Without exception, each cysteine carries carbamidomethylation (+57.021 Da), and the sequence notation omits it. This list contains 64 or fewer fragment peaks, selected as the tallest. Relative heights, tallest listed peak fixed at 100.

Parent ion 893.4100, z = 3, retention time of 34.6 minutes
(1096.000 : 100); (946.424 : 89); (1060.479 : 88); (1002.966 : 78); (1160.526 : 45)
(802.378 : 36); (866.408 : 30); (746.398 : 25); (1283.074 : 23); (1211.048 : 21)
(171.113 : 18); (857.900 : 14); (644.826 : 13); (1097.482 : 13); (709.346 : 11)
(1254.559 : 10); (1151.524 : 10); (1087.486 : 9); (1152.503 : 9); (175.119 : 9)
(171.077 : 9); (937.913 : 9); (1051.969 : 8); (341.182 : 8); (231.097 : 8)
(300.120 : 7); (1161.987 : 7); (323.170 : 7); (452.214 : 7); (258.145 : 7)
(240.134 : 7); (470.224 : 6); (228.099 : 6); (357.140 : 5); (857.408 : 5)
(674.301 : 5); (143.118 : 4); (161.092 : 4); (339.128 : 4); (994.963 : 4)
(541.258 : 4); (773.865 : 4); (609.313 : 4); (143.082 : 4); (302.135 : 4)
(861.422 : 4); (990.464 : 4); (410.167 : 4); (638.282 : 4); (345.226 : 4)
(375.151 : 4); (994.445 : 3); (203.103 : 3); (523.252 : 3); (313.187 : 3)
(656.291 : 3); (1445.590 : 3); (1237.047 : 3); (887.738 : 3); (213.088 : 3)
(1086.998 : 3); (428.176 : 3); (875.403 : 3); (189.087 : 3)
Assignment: LGSTEADLCQGEEAAREDCLQGIR
Probability correct: 0.99
Formula: C106H176N34O43S2
Monoisotopic mass: 2677.2072 Da
Error: +0.4 ppm
Residues whose order the peaks leave open: A15-R16, C19-Q21, G22-I23
Interpreted peaks: 143.082 int(AA); 143.118 a2; 161.092 int(ST-28); 171.077 int(ST-18); 171.113 b2; 175.119 y1; 189.087 int(ST); 203.103 int(TE-28); 213.088 int(TE-18); 231.097 int(TE); 240.134 b3-18; 258.145 b3; 302.135 int(TEA); 341.182 b4-18; 345.226 y3; 375.151 int(GSTE); 470.224 b5-18; 541.258 b6-18; 609.313 y10^2; 644.826 y11^2; 656.291 b7-18; 674.301 b7; 709.346 y12^2; 746.398 y6; 773.865 y13^2; 802.378 y14^2; 857.408 y15-18^2; 857.900 y15-17^2; 861.422 y7; 866.408 y15^2; 887.738 precursor-17^3; 937.913 y16-17^2; 946.424 y16^2; 990.464 y8; 994.445 y17-17^2; 1002.966 y17^2; 1051.969 y18-17^2; 1060.479 y18^2; 1086.998 y19-18^2; 1087.486 y19-17^2; 1096.000 y19^2; 1151.524 y20-18^2; 1160.526 y20^2; 1211.048 y21^2; 1254.559 y22^2; 1283.074 y23^2

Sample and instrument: Conditions of this sample: run type: standard. The method of fragmentation was HCD. The sample consists of synthetic peptides.